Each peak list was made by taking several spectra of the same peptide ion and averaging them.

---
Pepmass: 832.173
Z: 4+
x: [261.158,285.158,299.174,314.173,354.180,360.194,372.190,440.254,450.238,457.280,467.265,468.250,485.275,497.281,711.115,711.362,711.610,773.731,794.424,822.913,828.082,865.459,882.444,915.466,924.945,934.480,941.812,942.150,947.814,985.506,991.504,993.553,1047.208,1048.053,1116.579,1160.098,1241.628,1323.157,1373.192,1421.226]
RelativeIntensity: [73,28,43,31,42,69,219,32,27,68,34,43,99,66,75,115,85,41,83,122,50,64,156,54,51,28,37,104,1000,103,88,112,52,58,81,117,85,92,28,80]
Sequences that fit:
1) SVGQIPVYYSHLNTGRPYNADKPNKYTSR [0.90]
Modified residues: none; Molecular formula: C148H225N43O45; Calculated monoisotopic mass: 3324.6640 Da; Intensity explained: 77%; From protein: Periplasmic beta-glucosidase (bglX, P33363); Residues the ladder does not order: S1-V2, G3-Q4, T14-D21, P23-R29
Assigned peaks: 285.16: int. VGQ | 299.17: int. GQI | 354.18: b4-H2O | 360.19: int. PVY | 372.19: b4 | 457.28: a5 | 467.27: b5-H2O | 468.25: b5-NH3 | 485.28: b5 | 497.28: y8²⁺ | 773.73: y20³⁺ | 828.08: y21³⁺ | 865.46: y7 | 882.44: y22³⁺ | 915.47: y23³⁺ | 934.48: y16²⁺ | 947.81: y24³⁺ | 985.51: y25³⁺ | 991.50: y17²⁺ | 993.55: y8 | 1047.21: y27³⁺ | 1048.05: y18²⁺ | 1116.58: y19²⁺ | 1160.10: y20²⁺ | 1241.63: y21²⁺ | 1323.16: y22²⁺ | 1421.23: y24²⁺

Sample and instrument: The specimen is from Escherichia coli. The peptide ions were fragmented by HCD.